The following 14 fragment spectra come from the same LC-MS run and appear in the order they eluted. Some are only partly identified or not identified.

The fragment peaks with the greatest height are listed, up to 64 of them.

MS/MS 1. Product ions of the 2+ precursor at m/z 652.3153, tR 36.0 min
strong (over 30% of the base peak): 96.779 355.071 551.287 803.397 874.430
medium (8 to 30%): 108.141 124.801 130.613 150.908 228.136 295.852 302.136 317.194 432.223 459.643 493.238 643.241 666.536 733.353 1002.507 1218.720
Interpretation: SDVQAAK[Carbamidomethyl]DDAAR (0.65); else SDVQAAKD[Carbamidomethyl]DAAR (0.05)
Precursor neutral mass: 1302.616 Da
Peak identities for the leading candidate: 228.136 [internal VQ] | 302.136 [b3] | 317.194 [y3] | 432.223 [y4] | 493.238 [y9-NH3^2+] | 551.287 [y10^2+] | 803.397 [y7] | 874.430 [y8] | 1002.507 [y9]

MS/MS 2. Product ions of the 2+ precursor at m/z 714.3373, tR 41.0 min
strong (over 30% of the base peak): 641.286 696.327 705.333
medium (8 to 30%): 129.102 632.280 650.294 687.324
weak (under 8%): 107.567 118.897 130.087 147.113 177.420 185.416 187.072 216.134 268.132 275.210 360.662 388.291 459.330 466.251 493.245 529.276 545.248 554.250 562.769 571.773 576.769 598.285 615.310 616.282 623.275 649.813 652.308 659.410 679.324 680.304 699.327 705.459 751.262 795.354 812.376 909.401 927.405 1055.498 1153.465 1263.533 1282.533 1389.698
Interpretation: EGVSKDDAEALKK with a calcium ion in place of two protons (+37.947 Da); the site is not settled (0.90)
Precursor neutral mass: 1426.660 Da
Peak identities: 129.102 [y1-H2O] | 130.087 [y1-NH3] | 147.113 [y1] | 187.072 [b2] | 216.134 [internal SK] | 268.132 [b3-H2O] | 275.210 [y2] | 388.291 [y3] | 459.330 [y4] | 562.769 [y10-H2O^2+] | 571.773 [y10^2+] | 598.285 [b6-H2O] | 616.282 [b6] | 632.280 [b12-H2O^2+] | 641.286 [b12^2+] | 649.813 [y12^2+] | 659.410 [y6] | 705.333 [p-H2O^2+] | 751.262 [b7-H2O] | 795.354 [y7-NH3] | 812.376 [y7] | 909.401 [y8-H2O] | 927.405 [y8] | 1055.498 [y9] | 1153.465 [b11] | 1263.533 [b12-H2O]

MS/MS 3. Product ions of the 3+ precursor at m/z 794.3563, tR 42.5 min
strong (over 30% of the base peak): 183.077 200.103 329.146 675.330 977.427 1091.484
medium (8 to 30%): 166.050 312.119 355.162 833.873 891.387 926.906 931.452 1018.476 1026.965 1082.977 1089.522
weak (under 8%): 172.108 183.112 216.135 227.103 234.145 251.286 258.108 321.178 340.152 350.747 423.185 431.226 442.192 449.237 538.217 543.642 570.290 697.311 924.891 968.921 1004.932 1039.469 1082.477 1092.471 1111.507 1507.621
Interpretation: AQEVTADNNQQAASGAQPEQSKS, carrying a sodium ion in place of a proton (+21.982 Da) at an undetermined site (0.90)
Precursor neutral mass: 2380.047 Da
Peak identities: 172.108 [a2] | 183.077 [b2-NH3] | 200.103 [b2] | 216.135 [y2-H2O] | 227.103 [internal PE] | 234.145 [y2] | 258.108 [internal QE] | 312.119 [b3-NH3] | 321.178 [y3] | 329.146 [b3] | 355.162 [internal QPE] | 431.226 [y4-H2O] | 442.192 [internal PEQS] | 449.237 [y4] | 570.290 [internal PEQSK] | 675.330 [y6] | 891.387 [y17^2+] | 926.906 [y18^2+] | 931.452 [y9] | 968.921 [y19-NH3^2+] | 977.427 [y19^2+] | 1018.476 [y10] | 1026.965 [y20^2+] | 1082.477 [y21-H2O^2+] | 1082.977 [y21-NH3^2+] | 1089.522 [y11] | 1091.484 [y21^2+]

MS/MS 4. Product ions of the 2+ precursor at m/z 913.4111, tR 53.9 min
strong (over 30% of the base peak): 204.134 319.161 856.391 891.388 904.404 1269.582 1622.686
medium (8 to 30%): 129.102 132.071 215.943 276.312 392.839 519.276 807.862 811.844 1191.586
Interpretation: NPGNSSPITSESNTVDGK with a sodium ion in place of a proton (+21.982 Da); the site is not settled (0.40)
Precursor neutral mass: 1824.808 Da
Peak identities: 129.102 [y1-H2O] | 204.134 [y2] | 319.161 [y3] | 519.276 [y5] | 807.862 [y16^2+] | 856.391 [y17^2+] | 904.404 [p-H2O^2+] | 1269.582 [y12] | 1622.686 [b16]

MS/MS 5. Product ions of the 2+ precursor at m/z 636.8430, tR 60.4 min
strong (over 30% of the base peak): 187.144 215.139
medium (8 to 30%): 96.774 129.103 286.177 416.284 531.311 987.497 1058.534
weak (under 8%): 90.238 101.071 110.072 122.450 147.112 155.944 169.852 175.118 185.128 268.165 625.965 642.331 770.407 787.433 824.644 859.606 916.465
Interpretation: TLAAEQQN[Deamidated]GVLK (0.98)
Mods: deamidation on N8 | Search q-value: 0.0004 | Precursor neutral mass: 1271.671 Da
Peak identities: 101.071 [imm(Q)] | 129.103 [y1-H2O] | 147.112 [y1] | 185.128 [internal LA] | 187.144 [a2] | 215.139 [b2] | 268.165 [b3-H2O] | 286.177 [b3] | 416.284 [y4] | 531.311 [y5] | 770.407 [y7-NH3] | 787.433 [y7] | 916.465 [y8] | 987.497 [y9] | 1058.534 [y10]

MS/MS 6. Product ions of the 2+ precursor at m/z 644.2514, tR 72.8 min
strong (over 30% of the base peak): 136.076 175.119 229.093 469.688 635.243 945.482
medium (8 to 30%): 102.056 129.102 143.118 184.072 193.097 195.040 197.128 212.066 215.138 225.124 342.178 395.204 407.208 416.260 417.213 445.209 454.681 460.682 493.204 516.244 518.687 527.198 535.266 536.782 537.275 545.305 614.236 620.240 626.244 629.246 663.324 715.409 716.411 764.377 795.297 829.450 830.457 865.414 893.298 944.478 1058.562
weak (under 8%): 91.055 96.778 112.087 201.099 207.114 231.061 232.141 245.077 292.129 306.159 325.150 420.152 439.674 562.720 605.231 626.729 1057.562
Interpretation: unknown
Precursor neutral mass: 1286.488 Da

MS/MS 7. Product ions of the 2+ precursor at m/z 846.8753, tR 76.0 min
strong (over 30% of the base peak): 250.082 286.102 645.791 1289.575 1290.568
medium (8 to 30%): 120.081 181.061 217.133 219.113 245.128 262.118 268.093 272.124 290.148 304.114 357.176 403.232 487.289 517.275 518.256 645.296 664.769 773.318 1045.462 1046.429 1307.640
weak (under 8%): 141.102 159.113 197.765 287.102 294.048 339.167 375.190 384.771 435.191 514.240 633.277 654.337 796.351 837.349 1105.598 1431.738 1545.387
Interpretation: ESSVPFSYYDN[Deamidated]QQK (0.95)
Mods: deamidation on N11 | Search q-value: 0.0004 | Precursor neutral mass: 1691.736 Da
Peak identities: 120.081 [imm(F)] | 217.133 [internal PF-CO] | 245.128 [internal PF] | 286.102 [b3-H2O] | 304.114 [b3] | 403.232 [y3] | 518.256 [y4] | 633.277 [y5] | 645.791 [y10^2+] | 773.318 [internal PFSYYD] | 796.351 [y6] | 1046.429 [y8] | 1290.568 [y10]

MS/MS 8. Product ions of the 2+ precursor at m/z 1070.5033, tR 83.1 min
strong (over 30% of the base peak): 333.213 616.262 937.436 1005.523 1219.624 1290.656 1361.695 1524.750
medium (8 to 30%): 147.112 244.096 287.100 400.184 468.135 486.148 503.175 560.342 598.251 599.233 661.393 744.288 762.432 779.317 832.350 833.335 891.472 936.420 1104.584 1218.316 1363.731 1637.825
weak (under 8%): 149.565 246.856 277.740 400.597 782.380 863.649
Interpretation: DTN[Deamidated]GNLYAADVNETTGAVSVK (0.90)
Mods: deamidation on N3 | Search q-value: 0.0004 | Precursor neutral mass: 2138.992 Da
Peak identities: 147.112 [y1] | 287.100 [internal N[Deamidated]GN] | 333.213 [y3] | 400.184 [internal N[Deamidated]GNL] | 486.148 [b5-NH3] | 503.175 [b5] | 560.342 [y6] | 598.251 [b6-H2O] | 599.233 [b6-NH3] | 616.262 [b6] | 661.393 [y7] | 762.432 [y8] | 779.317 [b7] | 832.350 [b8-H2O] | 833.335 [b8-NH3] | 891.472 [y9] | 1005.523 [y10] | 1104.584 [y11] | 1219.624 [y12] | 1290.656 [y13] | 1361.695 [y14] | 1524.750 [y15] | 1637.825 [y16]

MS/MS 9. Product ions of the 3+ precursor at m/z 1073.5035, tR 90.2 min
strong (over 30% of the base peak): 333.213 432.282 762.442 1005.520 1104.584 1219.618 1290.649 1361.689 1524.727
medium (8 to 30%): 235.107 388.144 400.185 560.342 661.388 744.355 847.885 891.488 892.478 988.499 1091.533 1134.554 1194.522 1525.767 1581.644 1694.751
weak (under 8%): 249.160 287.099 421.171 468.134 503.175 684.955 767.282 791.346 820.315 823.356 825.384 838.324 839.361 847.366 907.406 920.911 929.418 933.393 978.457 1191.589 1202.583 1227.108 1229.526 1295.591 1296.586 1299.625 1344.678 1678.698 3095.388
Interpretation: GNDTDTYALKDTN[Deamidated]GNLYAADVNETTGAVSVK (0.80); else GNDTDTYALKDTNGN[Deamidated]LYAADVNETTGAVSVK (0.15)
Precursor neutral mass: 3217.489 Da
Peak identities for the leading candidate: 235.107 [internal YA] | 287.099 [b3] | 333.213 [y3] | 388.144 [b4] | 400.185 [internal N[Deamidated]GNL] | 421.171 [internal YAAD] | 432.282 [y4] | 503.175 [b5] | 560.342 [y6] | 661.388 [y7] | 762.442 [y8] | 767.282 [b7] | 791.346 [b15^2+] | 820.315 [b8-H2O] | 838.324 [b8] | 839.361 [b16-NH3^2+] | 847.885 [b16^2+] | 891.488 [y9] | 920.911 [b17-NH3^2+] | 929.418 [b17^2+] | 933.393 [b9-H2O] | 988.499 [y10-NH3] | 1005.520 [y10] | 1104.584 [y11] | 1134.554 [y22^2+] | 1194.522 [b11] | 1202.583 [y12-NH3] | 1219.618 [y12] | 1290.649 [y13] | 1295.591 [b12] | 1296.586 [b12 M+1] | 1299.625 [y25-NH3^2+] | 1344.678 [y14-NH3] | 1361.689 [y14] | 1524.727 [y15] | 1581.644 [b15] | 1694.751 [b16]

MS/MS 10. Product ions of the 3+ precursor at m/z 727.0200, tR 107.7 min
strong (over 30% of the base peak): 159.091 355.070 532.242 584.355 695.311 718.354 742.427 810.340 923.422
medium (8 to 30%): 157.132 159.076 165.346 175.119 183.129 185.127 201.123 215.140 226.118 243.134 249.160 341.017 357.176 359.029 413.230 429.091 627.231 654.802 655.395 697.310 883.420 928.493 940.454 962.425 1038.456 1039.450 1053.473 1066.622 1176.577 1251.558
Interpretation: LENLQAVGPAFDLDYDQNR as its M+1 isotope (0.90)
Mods: none | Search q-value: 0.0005 | Precursor neutral mass: 2178.038 Da (M+1 peak)
Peak identities: 175.119 [y1] | 215.140 [a2] | 226.118 [internal GPA] | 243.134 [b2] | 357.176 [b3] | 532.242 [y4] | 695.311 [y5] | 697.310 [y12-NH3^2+] | 810.340 [y6] | 923.422 [y7] | 1038.456 [y8] | 1039.450 [y8 M+1]

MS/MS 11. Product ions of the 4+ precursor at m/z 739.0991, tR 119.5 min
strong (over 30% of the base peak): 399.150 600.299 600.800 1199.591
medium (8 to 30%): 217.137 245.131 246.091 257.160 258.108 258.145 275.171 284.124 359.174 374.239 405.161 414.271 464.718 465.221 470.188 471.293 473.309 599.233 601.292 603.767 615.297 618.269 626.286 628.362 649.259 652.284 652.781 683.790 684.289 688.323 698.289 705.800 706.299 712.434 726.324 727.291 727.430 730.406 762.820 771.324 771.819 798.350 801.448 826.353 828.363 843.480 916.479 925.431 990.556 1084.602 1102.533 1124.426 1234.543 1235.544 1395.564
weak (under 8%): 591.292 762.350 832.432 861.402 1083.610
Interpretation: MIC[Carbamidomethyl]YGASSHNLC[Carbamidomethyl]FLVPGEDAEQVVQK as its M+1 isotope (0.90)
Mods: carbamidomethylation on C3 and carbamidomethylation on C12 | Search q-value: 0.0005 | Precursor neutral mass: 2952.367 Da (M+1 peak)
Peak identities: 217.137 [a2] | 245.131 [b2] | 257.160 [y2-H2O] | 258.145 [y2-NH3] | 275.171 [y2] | 284.124 [internal PGE] | 374.239 [y3] | 399.150 [internal PGED] | 405.161 [b3] | 470.188 [internal PGEDA] | 473.309 [y4] | 591.292 [y11-H2O^2+] | 599.233 [internal PGEDAE] | 600.299 [y11^2+] | 600.800 [y11^2+ M+1] | 730.406 [y6] | 771.324 [b13^2+] | 771.819 [b13^2+ M+1] | 801.448 [y7] | 916.479 [y8] | 1102.533 [y10] | 1199.591 [y11] | 1234.543 [b11] | 1235.544 [b11 M+1]

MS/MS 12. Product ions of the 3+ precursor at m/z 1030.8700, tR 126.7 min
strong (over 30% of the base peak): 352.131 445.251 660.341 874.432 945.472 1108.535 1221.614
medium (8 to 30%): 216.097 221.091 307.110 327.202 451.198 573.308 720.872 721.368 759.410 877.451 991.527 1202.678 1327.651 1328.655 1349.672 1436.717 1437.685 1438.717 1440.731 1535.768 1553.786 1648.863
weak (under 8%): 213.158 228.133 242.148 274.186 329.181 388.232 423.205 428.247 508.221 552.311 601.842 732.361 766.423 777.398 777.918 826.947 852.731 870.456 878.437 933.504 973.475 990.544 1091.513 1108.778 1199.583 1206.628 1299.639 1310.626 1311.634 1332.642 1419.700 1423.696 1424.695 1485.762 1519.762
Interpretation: GYMVGPNGPVNLQIIVSQLYADVSQGNVR as its M+2 isotope (0.99)
Mods: none | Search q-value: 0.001 | Precursor neutral mass: 3089.588 Da (M+2 peak)
Peak identities: 213.158 [internal IV] | 216.097 [internal SQ] | 221.091 [b2] | 228.133 [internal NL] | 242.148 [internal LQ] | 274.186 [y2] | 327.202 [internal VNL] | 329.181 [internal SQL] | 352.131 [b3] | 388.232 [y3] | 423.205 [a4] | 428.247 [internal IVSQ] | 445.251 [y4] | 451.198 [b4] | 508.221 [b5] | 552.311 [internal PVNLQ] | 573.308 [y5] | 660.341 [y6] | 759.410 [y7] | 874.432 [y8] | 945.472 [y9] | 1091.513 [y10-NH3] | 1108.535 [y10] | 1199.583 [b12] | 1221.614 [y11] | 1299.639 [a13] | 1310.626 [b13-NH3] | 1311.634 [b13-NH3 M+1] | 1327.651 [b13] | 1328.655 [b13 M+1] | 1332.642 [y12-NH3] | 1349.672 [y12] | 1419.700 [y13-NH3] | 1423.696 [b14-NH3] | 1424.695 [b14-NH3 M+1] | 1436.717 [y13] | 1440.731 [b14] | 1535.768 [y14] | 1648.863 [y15]

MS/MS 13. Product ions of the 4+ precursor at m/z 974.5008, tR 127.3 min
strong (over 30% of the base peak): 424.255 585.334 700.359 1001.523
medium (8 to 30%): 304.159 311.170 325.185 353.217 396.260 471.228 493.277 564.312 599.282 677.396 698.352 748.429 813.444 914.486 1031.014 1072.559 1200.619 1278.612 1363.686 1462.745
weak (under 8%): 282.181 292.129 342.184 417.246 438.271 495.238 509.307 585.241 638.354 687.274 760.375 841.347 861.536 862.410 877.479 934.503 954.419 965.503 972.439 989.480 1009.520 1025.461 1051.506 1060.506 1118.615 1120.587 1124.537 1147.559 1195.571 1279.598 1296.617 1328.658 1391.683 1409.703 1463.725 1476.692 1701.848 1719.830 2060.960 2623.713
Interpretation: ALPAAPGVAIAEGWQDATLPLMEQVYQASTLDPALER as its M+2 isotope (0.99)
Mods: none | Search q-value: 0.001 | Precursor neutral mass: 3893.974 Da (M+2 peak)
Peak identities: 282.181 [b3] | 292.129 [internal YQ] | 304.159 [y2] | 325.185 [internal APGV] | 342.184 [internal PLM] | 353.217 [b4] | 396.260 [a5] | 417.246 [y3] | 424.255 [b5] | 438.271 [internal PGVAI] | 471.228 [internal PLME] | 493.277 [internal PAAPGV] | 509.307 [internal PGVAIA] | 585.334 [y5] | 599.282 [internal PLMEQ] | 677.396 [b8] | 698.352 [internal PLMEQV] | 700.359 [y6] | 748.429 [b9] | 813.444 [y7] | 914.486 [y8] | 1001.523 [y9] | 1031.014 [y18^2+] | 1072.559 [y10] | 1118.615 [b13] | 1200.619 [y11] | 1363.686 [y12] | 1462.745 [y13] | 1701.848 [b18-H2O]

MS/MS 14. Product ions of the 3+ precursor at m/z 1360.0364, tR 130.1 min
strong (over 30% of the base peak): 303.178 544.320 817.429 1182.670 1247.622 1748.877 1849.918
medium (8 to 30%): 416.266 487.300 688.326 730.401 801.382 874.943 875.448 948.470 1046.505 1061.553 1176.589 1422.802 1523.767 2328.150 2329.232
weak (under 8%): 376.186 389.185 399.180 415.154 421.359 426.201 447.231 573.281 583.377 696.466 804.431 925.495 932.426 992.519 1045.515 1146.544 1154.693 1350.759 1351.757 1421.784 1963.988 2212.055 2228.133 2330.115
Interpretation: KLLLDINDSGLPAAGEFLDMITPQYLADLMSWGAIGAR as its M+2 isotope (0.99)
Mods: none | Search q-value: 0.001 | Precursor neutral mass: 4077.087 Da (M+2 peak)
Peak identities: 303.178 [y3] | 376.186 [internal FLD] | 389.185 [internal PQY] | 416.266 [y4] | 426.201 [internal PAAGE] | 487.300 [y5] | 544.320 [y6] | 583.377 [b5] | 688.326 [internal PQYLAD] | 696.466 [b6] | 730.401 [y7] | 804.431 [b16^2+] | 817.429 [y8] | 874.943 [y16^2+] | 875.448 [y16^2+ M+1] | 925.495 [b18-H2O^2+] | 948.470 [y9] | 1061.553 [y10] | 1176.589 [y11] | 1182.670 [b11] | 1247.622 [y12] | 1350.759 [b13] | 1351.757 [b13 M+1] | 1421.784 [b14] | 1523.767 [y14] | 1748.877 [y16] | 1849.918 [y17]

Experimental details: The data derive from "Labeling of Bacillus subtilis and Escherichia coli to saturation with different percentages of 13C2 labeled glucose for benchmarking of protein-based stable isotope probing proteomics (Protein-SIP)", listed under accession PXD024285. The study covers Escherichia coli and Bacillus subtilis subsp. subtilis 6051-HGW. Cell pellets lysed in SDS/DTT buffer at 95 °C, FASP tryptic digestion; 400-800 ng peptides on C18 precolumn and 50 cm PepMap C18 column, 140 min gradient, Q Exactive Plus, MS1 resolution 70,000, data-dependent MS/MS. Experimental condition: strain: K12; material: cells; medium: M9 minimal medium with glucose; treatment: glucose-2-13C labeling; dose: 0% 13C2 glucose (natural abundance). The protease used was trypsin. How were the spectra acquired? On Q Exactive Plus, using HCD.